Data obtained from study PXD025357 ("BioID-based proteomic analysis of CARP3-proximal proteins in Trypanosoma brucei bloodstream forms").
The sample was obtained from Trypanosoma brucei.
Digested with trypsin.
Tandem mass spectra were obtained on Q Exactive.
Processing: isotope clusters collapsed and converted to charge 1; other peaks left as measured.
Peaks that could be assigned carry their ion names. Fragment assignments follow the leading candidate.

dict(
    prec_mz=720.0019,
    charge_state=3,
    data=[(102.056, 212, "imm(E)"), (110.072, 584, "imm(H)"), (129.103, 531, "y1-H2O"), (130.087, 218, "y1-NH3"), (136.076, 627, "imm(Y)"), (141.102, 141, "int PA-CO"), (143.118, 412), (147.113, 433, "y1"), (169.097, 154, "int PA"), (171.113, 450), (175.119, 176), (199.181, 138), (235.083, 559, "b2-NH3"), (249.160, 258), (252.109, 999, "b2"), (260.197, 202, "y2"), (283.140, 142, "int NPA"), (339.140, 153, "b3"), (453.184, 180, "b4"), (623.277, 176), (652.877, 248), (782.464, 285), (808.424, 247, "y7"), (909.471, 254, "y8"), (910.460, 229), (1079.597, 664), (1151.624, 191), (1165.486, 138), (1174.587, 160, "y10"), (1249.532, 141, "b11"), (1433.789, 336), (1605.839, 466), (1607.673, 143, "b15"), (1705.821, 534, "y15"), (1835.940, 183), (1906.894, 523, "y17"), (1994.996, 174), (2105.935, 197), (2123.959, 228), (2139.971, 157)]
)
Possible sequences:
1. NHSNPAAYEHQTGAEQYLK: 0.99
Mods: none
Elemental formula: C93H136N28O32
Monoisotopic mass: 2156.9875 Da
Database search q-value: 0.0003
From protein: Uncharacterized protein (Tb06.4M18.340, Q584U7)
Residues: 35-53
Protein's organism: Trypanosoma brucei
Precursor neutral mass: 2156.984 Da